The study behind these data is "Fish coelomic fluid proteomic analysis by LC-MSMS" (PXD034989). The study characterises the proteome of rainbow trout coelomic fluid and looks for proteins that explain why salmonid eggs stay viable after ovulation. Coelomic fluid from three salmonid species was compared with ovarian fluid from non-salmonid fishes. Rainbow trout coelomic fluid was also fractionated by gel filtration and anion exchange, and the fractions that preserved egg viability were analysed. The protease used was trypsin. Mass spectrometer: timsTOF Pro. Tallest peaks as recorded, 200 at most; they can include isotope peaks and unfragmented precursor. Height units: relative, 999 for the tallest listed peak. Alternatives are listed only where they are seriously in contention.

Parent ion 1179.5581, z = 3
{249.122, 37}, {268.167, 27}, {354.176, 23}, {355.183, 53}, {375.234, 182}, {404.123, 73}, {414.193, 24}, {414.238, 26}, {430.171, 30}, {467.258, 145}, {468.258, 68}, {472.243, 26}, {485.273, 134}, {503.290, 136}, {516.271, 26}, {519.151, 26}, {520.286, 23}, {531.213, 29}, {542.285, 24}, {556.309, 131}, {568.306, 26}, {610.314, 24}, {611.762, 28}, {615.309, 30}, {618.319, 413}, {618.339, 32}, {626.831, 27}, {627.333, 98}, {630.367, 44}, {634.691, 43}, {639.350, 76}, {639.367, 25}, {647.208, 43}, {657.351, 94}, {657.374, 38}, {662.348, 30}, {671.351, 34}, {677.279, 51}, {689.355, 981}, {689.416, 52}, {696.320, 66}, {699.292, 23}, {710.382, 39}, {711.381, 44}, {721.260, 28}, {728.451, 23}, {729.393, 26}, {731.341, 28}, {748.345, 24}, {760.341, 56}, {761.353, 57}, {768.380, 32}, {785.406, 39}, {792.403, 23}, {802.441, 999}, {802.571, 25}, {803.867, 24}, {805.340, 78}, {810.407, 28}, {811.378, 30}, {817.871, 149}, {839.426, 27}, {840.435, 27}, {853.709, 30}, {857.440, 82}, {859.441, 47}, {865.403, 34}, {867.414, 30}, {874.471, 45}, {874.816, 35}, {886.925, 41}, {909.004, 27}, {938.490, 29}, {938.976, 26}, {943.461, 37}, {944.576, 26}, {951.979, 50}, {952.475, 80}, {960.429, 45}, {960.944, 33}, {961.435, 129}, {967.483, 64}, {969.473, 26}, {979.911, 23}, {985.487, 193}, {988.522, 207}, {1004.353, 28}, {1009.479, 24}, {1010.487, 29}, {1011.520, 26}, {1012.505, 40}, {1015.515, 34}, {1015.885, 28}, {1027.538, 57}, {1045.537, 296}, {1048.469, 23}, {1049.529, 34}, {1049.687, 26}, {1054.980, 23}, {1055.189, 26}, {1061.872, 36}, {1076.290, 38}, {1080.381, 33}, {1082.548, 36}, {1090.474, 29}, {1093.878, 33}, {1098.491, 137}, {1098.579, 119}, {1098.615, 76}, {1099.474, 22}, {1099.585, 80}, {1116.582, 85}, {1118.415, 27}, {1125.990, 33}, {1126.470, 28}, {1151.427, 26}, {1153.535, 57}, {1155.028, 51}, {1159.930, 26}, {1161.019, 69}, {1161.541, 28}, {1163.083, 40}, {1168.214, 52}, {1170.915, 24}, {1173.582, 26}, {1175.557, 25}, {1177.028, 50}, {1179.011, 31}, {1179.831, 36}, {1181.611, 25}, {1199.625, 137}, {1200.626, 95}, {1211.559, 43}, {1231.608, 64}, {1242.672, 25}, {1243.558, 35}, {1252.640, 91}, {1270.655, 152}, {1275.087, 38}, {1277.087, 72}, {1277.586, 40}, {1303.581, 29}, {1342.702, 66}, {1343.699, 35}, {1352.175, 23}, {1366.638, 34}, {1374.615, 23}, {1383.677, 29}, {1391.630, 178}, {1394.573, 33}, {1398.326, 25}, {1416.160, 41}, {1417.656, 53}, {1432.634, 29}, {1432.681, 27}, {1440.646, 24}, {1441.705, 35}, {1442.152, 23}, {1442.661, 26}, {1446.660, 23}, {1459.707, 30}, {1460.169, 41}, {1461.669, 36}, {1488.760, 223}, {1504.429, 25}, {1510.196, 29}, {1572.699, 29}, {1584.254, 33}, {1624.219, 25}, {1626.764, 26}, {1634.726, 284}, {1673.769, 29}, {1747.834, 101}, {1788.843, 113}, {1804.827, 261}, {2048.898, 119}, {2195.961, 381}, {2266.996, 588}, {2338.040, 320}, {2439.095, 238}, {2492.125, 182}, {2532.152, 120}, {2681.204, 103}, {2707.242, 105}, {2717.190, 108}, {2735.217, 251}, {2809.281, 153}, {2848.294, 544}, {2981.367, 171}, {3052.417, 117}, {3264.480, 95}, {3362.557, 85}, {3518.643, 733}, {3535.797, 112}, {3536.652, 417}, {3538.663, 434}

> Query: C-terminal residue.
Arginine, R.

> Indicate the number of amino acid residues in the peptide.
Its length is 34 residues.

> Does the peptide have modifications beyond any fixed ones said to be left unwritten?
Yes. To report: carbamidomethylation on C23.

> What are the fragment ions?
y3 +TVR (375.234) | y4 +Q (503.290) | y5 +D (618.319) | y6 +A (689.355) | y7 +I (802.441) | y8 +W (988.522) | y9 +G (1045.537) | y10 +A (1116.582) | y11 +D (1231.608) | y12 +C[Carbamidomethyl] (1391.630) | y12^2+ (696.320) | y13^2+ +Q (760.341) | y14 +D (1634.726) | y14^2+ (817.871) | y15 +L (1747.834) | y16 +G (1804.827) | y17^2+ +D (960.429) | y18 +E (2048.898) | y19 +F (2195.961) | y19^2+ (1098.491) | y20 +A (2266.996) | y21 +A (2338.040) | y22 +T (2439.095) | y25 +EQL (2809.281) | y26^2+ +A (1440.646) | y27 +T (2981.367) | y28 +A (3052.417) | b6 (485.273) | b7 +A (556.309) | b8 +T (657.351) | b10 +AE (857.440) | b11 +Q (985.487) | b12 +L (1098.579) | b13 +T (1199.625) | b14 +A (1270.655) | b16 +AF (1488.760) | b25 (2492.125) | b27 +GW (2735.217) | b28 +I (2848.294) | b33 (3362.557) | y6-H2O (671.351) | y7-NH3 (785.406) | y9-H2O (1027.538) | y12-NH3 (1374.615) | y15-H2O^2+ (865.403) | y21-NH3^2+ (1161.019) | b5-H2O (354.176) | b6-H2O (467.258) | b8-H2O (639.350) | b9-H2O (710.382) | b10-H2O (839.426) | b11-H2O (967.483) | b13-H2O (1181.611) | b14-H2O (1252.640) | b26-NH3 (2532.152) | b27-H2O (2717.190) | a14 (1242.672) | a27 (2707.242) | parent (3536.652) | internal-DQC[Carbamidomethyl] (404.123) | internal-QLTA (414.238) | internal-DAGW (430.171) | internal-EQLT (472.243) | internal-DQC[Carbamidomethyl]D (519.151) | b6-H2O M+1 (468.258) | b10-H2O M+1 (840.435) | b12 M+1 (1099.585) | b13 M+1 (1200.626)

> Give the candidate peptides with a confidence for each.
AAGATIATAEQLTAAFEDGLDQC[Carbamidomethyl]DAGWIADQTVR - 0.99

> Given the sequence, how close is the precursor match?
The theoretical value, m/z 1179.5581, yields a relative error of 0.0 ppm.

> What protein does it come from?
Versican core protein (A0A8K9UM11, Oncorhynchus mykiss), residues 189 to 222; the same sequence is also encoded elsewhere (other genes: 6).

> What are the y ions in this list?
y3, y4, y5, y6, y7, y8, y9, y10, y11, y12, y13, y14, y15, y16, y17, y18, y19, y20, y21, y22, y25, y26, y27 and y28.